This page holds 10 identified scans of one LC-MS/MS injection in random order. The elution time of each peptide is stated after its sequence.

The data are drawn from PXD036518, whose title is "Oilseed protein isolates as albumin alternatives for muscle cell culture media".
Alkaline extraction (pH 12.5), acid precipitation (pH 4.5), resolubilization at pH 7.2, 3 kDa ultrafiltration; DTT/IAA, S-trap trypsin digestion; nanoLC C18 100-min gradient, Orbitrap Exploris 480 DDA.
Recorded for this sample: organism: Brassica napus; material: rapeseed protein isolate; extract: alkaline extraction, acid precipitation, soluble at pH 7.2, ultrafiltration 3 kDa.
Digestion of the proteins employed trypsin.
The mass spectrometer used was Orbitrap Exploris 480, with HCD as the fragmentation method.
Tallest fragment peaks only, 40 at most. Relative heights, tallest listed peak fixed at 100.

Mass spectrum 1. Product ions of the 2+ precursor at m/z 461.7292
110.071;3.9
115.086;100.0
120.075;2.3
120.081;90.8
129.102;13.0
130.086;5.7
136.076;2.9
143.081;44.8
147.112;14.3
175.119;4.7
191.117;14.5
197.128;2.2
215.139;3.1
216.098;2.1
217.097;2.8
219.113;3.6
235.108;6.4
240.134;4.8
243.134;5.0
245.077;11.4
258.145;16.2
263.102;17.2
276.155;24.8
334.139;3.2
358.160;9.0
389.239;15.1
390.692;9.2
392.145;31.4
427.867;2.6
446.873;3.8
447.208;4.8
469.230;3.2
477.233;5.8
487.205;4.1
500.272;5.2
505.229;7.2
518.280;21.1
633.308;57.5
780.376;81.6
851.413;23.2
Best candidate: AAFDEIEK, probability 99%
Peak identities: 147.112 = y1; 276.155 = y2; 389.239 = y3; 518.280 = y4; 633.308 = y5; 780.376 = y6; 390.692 = y6++; 851.413 = y7; 143.081 = b2; 129.102 = y1-H2O; 130.086 = y1-NH3; 258.145 = y2-H2O; 500.272 = y4-H2O; 115.086 = a2; 191.117 = internal-AF-CO; 215.139 = internal-EI-CO; 219.113 = internal-AF; 235.108 = internal-FD-CO; 243.134 = internal-EI; 245.077 = internal-DE; 263.102 = internal-FD; 334.139 = internal-AFD; 358.160 = internal-DEI; 392.145 = internal-FDE; 487.205 = internal-DEIE; 505.229 = internal-FDEI; 120.081 = imm. F
RT (min): 38.6

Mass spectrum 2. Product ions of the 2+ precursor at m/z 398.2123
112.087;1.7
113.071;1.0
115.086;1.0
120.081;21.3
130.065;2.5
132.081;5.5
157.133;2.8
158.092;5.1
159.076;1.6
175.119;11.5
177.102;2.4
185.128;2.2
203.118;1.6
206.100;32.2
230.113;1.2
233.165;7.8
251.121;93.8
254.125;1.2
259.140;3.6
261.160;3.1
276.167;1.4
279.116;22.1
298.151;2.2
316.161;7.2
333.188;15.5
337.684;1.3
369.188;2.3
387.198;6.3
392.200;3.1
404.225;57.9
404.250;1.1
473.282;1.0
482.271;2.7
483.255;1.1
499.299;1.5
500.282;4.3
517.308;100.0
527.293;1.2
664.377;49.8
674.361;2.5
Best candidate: MFLAGTR, probability 99%
Peak identities: 175.119 = y1; 276.167 = y2; 333.188 = y3; 404.225 = y4; 517.308 = y5; 664.377 = y6; 279.116 = b2; 392.200 = b3; 158.092 = y1-NH3; 259.140 = y2-NH3; 316.161 = y3-NH3; 387.198 = y4-NH3; 499.299 = y5-H2O; 500.282 = y5-NH3; 251.121 = a2; 157.133 = internal-LA-CO; 159.076 = internal-GT; 185.128 = internal-LA; 230.113 = internal-AGT; 233.165 = internal-FL-CO; 261.160 = internal-FL; 112.087 = imm. R-NH3; 120.081 = imm. F
RT (min): 39.5

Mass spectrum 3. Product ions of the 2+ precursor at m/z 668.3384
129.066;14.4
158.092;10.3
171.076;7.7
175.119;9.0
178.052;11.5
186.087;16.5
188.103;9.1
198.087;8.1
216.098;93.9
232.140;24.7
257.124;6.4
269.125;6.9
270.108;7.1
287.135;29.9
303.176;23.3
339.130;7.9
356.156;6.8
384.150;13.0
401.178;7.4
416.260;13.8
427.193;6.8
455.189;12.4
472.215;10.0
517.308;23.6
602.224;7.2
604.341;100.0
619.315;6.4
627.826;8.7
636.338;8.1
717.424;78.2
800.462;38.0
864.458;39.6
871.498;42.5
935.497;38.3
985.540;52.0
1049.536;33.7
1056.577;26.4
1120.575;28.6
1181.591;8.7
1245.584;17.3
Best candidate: TNANAM[+15.9949]ISTLAGR, probability 99%
Peak identities: 175.119 = y1; 232.140 = y2; 303.176 = y3; 416.260 = y4; 517.308 = y5; 604.341 = y6; 717.424 = y7; 864.458 = y8; 935.497 = y9; 1049.536 = y10; 1120.575 = y11; 216.098 = b2; 287.135 = b3; 401.178 = b4; 472.215 = b5; 158.092 = y1-NH3; 800.462 = y8-CH4SO; 871.498 = y9-CH4SO; 985.540 = y10-CH4SO; 1056.577 = y11-CH4SO; 198.087 = b2-H2O; 269.125 = b3-H2O; 270.108 = b3-NH3; 384.150 = b4-NH3; 455.189 = b5-NH3; 602.224 = b6-NH3; 188.103 = a2; 636.338 = parent-CH4SO++; 129.066 = internal-AG; 186.087 = internal-NA; 257.124 = internal-ANA
RT (min): 37.8

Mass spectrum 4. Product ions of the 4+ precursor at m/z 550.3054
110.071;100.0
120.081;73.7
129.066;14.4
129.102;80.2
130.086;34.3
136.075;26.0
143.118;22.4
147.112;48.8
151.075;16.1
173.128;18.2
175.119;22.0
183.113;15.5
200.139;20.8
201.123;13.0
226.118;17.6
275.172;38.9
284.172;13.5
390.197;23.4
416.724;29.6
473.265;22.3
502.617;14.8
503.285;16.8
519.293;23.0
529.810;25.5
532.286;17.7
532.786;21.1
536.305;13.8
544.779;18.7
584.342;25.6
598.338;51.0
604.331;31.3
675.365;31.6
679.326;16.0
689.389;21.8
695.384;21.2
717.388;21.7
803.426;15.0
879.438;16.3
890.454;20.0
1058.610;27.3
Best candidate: VRPQVDHLIHLSQATIDGAK, probability 99%
Peak identities: 147.112 = y1; 275.172 = y3; 390.197 = y4; 503.285 = y5; 604.331 = y6; 675.365 = y7; 803.426 = y8; 890.454 = y9; 695.384 = b6; 416.724 = b7++; 473.265 = b8++; 1058.610 = b9; 529.810 = b9++; 598.338 = b10++; 129.102 = y1-H2O; 130.086 = y1-NH3; 200.139 = y2-H2O; 201.123 = y2-NH3; 120.081 = b2-NH3++; 689.389 = b12-H2O++; 129.066 = internal-GA; 226.118 = internal-PQ; 110.071 = imm. H
RT (min): 42.3

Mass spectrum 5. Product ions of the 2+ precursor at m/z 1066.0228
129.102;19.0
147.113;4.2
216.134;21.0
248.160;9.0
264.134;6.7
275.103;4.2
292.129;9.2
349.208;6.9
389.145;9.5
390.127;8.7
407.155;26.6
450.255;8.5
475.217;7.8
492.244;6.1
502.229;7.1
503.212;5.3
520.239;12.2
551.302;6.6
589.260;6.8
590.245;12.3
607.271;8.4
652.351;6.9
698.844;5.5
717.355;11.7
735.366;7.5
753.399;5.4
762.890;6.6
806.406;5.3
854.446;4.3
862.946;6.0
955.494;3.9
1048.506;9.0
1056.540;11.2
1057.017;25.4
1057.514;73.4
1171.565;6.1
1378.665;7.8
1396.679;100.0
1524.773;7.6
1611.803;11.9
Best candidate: QYDISKPQDTTTTTTTTTK, probability 99%
Peak identities: 147.113 = y1; 248.160 = y2; 349.208 = y3; 450.255 = y4; 551.302 = y5; 652.351 = y6; 753.399 = y7; 854.446 = y8; 955.494 = y9; 1056.540 = y10; 1171.565 = y11; 1396.679 = y13; 698.844 = y13++; 1524.773 = y14; 762.890 = y14++; 1611.803 = y15; 806.406 = y15++; 862.946 = y16++; 292.129 = b2; 407.155 = b3; 520.239 = b4; 607.271 = b5; 735.366 = b6; 129.102 = y1-H2O; 275.103 = b2-NH3; 389.145 = b3-H2O; 390.127 = b3-NH3; 502.229 = b4-H2O; 503.212 = b4-NH3; 589.260 = b5-H2O; 590.245 = b5-NH3; 717.355 = b6-H2O; 264.134 = a2; 492.244 = a4; 1057.017 = parent-H2O++; 1057.514 = parent-NH3++; 216.134 = internal-SK
RT (min): 34.1

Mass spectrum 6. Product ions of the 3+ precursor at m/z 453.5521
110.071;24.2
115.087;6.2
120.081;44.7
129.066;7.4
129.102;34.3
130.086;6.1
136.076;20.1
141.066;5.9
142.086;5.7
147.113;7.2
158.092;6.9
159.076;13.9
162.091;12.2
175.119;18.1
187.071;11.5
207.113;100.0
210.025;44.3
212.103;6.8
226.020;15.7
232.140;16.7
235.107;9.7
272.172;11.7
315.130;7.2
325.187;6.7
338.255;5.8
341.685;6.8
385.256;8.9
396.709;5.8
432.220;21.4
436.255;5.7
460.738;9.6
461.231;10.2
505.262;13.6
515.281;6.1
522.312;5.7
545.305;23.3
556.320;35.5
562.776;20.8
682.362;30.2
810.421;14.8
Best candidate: SFDAQQHLAEGR, probability 99%
Peak identities: 175.119 = y1; 232.140 = y2; 432.220 = y4; 545.305 = y5; 682.362 = y6; 341.685 = y6++; 810.421 = y7; 505.262 = y9++; 562.776 = y10++; 235.107 = b2; 158.092 = y1-NH3; 396.709 = y7-H2O++; 460.738 = y8-H2O++; 461.231 = y8-NH3++; 207.113 = a2; 159.076 = internal-DA-CO; 187.071 = internal-DA; 315.130 = internal-DAQ; 110.071 = imm. H; 120.081 = imm. F
RT (min): 33.5

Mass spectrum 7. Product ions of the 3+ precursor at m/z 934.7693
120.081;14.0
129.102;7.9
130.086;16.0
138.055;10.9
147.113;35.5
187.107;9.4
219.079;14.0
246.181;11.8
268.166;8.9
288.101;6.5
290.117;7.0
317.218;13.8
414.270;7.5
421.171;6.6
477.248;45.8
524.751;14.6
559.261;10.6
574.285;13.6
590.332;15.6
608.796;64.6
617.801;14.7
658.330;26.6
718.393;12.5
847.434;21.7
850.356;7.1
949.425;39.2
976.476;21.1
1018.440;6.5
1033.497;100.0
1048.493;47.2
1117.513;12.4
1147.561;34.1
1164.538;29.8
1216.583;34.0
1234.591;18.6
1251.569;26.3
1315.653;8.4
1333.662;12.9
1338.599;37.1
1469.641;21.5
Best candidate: SGFEEGKDVVVSVMSSMGEEQIC[+57.0215]AVK, probability 99%
Peak identities: 147.113 = y1; 246.181 = y2; 317.218 = y3; 477.248 = y4; 590.332 = y5; 718.393 = y6; 847.434 = y7; 976.476 = y8; 1033.497 = y9; 1164.538 = y10; 1251.569 = y11; 1338.599 = y12; 1469.641 = y13; 421.171 = b4; 850.356 = b8; 949.425 = b9; 1048.493 = b10; 524.751 = b10++; 1147.561 = b11; 574.285 = b11++; 1234.591 = b12; 617.801 = b12++; 1333.662 = b13; 129.102 = y1-H2O; 130.086 = y1-NH3; 1216.583 = b12-H2O; 608.796 = b12-H2O++; 1315.653 = b13-H2O; 658.330 = b13-H2O++; 187.107 = internal-VS; 219.079 = internal-MS; 120.081 = imm. F
RT (min): 60.2

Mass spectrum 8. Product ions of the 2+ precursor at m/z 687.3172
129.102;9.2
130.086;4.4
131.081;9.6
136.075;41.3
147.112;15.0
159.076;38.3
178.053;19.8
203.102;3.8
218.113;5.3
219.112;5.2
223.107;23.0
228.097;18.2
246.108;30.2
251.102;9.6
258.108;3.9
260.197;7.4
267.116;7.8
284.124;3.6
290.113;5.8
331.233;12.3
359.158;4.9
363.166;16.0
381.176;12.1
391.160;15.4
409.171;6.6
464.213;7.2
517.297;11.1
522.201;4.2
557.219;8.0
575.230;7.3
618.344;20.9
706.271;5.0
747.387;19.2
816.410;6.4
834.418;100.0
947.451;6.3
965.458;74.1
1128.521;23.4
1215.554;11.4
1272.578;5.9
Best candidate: TGSYMSETGEAIK, probability 99%
Peak identities: 147.112 = y1; 260.197 = y2; 331.233 = y3; 517.297 = y5; 618.344 = y6; 747.387 = y7; 834.418 = y8; 965.458 = y9; 1128.521 = y10; 1215.554 = y11; 1272.578 = y12; 159.076 = b2; 246.108 = b3; 409.171 = b4; 129.102 = y1-H2O; 130.086 = y1-NH3; 816.410 = y8-H2O; 947.451 = y9-H2O; 228.097 = b3-H2O; 391.160 = b4-H2O; 522.201 = b5-H2O; 131.081 = a2; 218.113 = a3; 381.176 = a4; 223.107 = internal-SY-CO; 251.102 = internal-SY; 258.108 = internal-GEA; 359.158 = internal-TGEA; 136.075 = imm. Y
RT (min): 37.6

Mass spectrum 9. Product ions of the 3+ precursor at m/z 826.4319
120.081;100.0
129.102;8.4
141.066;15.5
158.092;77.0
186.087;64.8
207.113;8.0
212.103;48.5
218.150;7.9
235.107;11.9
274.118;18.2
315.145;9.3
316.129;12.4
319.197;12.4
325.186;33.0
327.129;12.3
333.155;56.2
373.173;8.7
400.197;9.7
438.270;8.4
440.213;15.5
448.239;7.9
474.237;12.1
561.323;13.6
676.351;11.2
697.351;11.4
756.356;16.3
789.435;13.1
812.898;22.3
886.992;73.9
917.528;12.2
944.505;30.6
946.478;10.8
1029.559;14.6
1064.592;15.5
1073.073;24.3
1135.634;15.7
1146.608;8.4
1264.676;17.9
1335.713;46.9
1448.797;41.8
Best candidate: NAFSGIDPNIIAEAFKIDIETAK, probability 99%
Peak identities: 218.150 = y2; 319.197 = y3; 448.239 = y4; 561.323 = y5; 676.351 = y6; 789.435 = y7; 917.528 = y8; 1064.592 = y9; 1135.634 = y10; 1264.676 = y11; 1335.713 = y12; 1448.797 = y13; 886.992 = y16++; 944.505 = y17++; 1029.559 = y19++; 1073.073 = y20++; 1146.608 = y21++; 186.087 = b2; 333.155 = b3; 129.102 = y1-H2O; 315.145 = b3-H2O; 316.129 = b3-NH3; 158.092 = a2; 207.113 = internal-FS-CO; 212.103 = internal-PN; 235.107 = internal-FS; 325.186 = internal-PNI; 327.129 = internal-DPN; 373.173 = internal-SGID; 438.270 = internal-PNII; 440.213 = internal-IDPN; 120.081 = imm. F
RT (min): 67.1

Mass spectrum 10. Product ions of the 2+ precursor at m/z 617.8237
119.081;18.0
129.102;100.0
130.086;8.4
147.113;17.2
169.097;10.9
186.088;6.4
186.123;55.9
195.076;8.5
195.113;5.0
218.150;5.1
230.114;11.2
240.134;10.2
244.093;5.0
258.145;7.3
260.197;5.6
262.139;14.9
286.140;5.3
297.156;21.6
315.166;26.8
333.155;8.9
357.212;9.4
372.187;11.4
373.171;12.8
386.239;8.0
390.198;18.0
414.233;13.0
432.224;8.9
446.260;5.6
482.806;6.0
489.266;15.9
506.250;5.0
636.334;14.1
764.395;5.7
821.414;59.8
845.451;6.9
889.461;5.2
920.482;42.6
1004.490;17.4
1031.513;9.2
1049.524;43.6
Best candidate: GKEVGQFVQDK, probability 99%
Peak identities: 147.113 = y1; 262.139 = y2; 390.198 = y3; 489.266 = y4; 636.334 = y5; 764.395 = y6; 821.414 = y7; 920.482 = y8; 1049.524 = y9; 186.123 = b2; 315.166 = b3; 414.233 = b4; 845.451 = b8; 129.102 = y1-H2O; 130.086 = y1-NH3; 372.187 = y3-H2O; 373.171 = y3-NH3; 1031.513 = y9-H2O; 169.097 = b2-NH3; 297.156 = b3-H2O; 386.239 = a4; 186.088 = internal-GQ; 240.134 = internal-KE-H2O; 244.093 = internal-QD; 258.145 = internal-KE; 286.140 = internal-EVG; 333.155 = internal-GQF; 357.212 = internal-KEV; 432.224 = internal-VGQF
RT (min): 31.8